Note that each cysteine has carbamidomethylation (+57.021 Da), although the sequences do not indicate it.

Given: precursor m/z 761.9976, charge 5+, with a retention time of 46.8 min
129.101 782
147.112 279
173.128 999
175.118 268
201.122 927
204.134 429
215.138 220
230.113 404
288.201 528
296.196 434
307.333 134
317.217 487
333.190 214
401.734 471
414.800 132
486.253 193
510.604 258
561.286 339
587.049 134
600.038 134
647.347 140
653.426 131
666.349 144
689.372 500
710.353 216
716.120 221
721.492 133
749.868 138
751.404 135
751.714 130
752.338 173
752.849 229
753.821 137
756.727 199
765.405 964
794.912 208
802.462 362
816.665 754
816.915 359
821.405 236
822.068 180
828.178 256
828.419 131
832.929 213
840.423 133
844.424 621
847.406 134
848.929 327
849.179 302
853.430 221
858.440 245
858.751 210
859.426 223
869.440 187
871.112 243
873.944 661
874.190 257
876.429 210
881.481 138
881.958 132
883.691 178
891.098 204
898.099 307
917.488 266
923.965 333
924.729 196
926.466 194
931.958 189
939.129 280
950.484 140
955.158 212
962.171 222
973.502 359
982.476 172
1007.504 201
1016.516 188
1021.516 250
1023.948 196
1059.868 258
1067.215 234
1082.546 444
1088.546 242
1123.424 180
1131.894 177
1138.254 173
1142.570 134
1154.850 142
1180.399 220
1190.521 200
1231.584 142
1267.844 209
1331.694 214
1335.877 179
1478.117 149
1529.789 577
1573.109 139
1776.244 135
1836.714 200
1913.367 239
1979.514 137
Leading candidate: LSLTQSDISHIGSM(ox)RVEGIVHPTTAEIDLKEDIGK 90%
Modifications: oxidation on M14
Chemical formula: C163H273N45O57S
Theoretical neutral mass: 3804.9568 Da
Share of listed intensity explained: 37%
Bonds covered: 15 of 34
Precursor neutral mass: 3804.952 Da
Residues whose order the peaks leave open: L1-S2, L3-Q5, S6-I8, S9-H10, G12-H21, P22-T23, A25-I27, E31-D32
Explained peaks:
129.101 → y1-H2O
147.112 → y1
173.128 → a2
201.122 → b2
204.134 → y2
296.196 → b3-H2O
317.217 → y3
401.734 → y7 2+
486.253 → int. DLKE
510.604 → y14 3+
561.286 → y5
666.349 → y12 2+
689.372 → y6
765.405 → y14 2+
802.462 → y7
858.440 → b8
859.426 → b24 3+
871.112 → y24 3+
917.488 → y8
1082.546 → b10
1088.546 → y30 3+
1142.570 → y10-NH3
1331.694 → y12
1529.789 → y14

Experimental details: Sample origin: Homo sapiens. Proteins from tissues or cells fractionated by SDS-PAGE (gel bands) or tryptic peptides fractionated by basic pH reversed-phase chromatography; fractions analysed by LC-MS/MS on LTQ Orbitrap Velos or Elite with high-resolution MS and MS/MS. Sample details: clinical group: histologically normal; time: fetal; material: testis; extract: basic reversed-phase peptide fractionation; method: basic reversed-phase fractionation, LTQ Orbitrap Elite; fraction: 24. Proteins were subjected to digestion with trypsin. Peptide fragmentation: HCD.